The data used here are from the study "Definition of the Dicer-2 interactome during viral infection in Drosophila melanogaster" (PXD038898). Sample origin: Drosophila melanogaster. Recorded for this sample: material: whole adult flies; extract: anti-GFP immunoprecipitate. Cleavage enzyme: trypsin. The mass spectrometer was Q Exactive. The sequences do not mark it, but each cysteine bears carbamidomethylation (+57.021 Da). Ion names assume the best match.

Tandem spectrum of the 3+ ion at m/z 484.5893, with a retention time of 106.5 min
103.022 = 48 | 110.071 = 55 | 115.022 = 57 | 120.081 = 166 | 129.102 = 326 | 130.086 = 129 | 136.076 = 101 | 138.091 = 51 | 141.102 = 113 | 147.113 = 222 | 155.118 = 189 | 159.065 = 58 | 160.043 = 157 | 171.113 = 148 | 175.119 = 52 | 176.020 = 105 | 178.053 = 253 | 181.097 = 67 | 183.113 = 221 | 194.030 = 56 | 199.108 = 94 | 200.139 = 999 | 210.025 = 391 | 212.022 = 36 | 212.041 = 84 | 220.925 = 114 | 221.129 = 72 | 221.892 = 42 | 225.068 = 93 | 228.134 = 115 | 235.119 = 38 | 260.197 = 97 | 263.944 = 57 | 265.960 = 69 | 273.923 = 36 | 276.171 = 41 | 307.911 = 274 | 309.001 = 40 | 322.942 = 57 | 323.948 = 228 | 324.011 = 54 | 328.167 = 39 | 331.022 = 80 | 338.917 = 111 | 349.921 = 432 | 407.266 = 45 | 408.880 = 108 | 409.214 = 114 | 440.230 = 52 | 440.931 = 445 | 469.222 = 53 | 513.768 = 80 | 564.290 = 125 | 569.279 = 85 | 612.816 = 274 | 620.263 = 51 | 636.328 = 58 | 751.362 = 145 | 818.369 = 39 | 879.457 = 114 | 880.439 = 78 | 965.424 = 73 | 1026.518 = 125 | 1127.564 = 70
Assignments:
ion	m/z
immonium F	120.081
y1-H2O	129.102
y1-NH3	130.086
y1	147.113
a2	200.139
b2	228.134
y2	260.197
y3	407.266
y10+++	408.880
y10+++ isotope	409.214
y7++	440.230
y8++	513.768
y9++	564.290
y10++	612.816
y6	751.362
y7	879.457
y8	1026.518
y9	1127.564
Suggested sequence: NLPTFKDNDFIK - 99%
Modified residues: none
Bond coverage: 8 of 11
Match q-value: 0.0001
Source protein: Phosphatidylinositol 5-phosphate 4-kinase, isoform A (PIP4K, Q8SXX1)
Protein positions: 227-238
Observed mass: 1450.746 Da
Order not fixed by the main ion series: N1-L2, D7-D9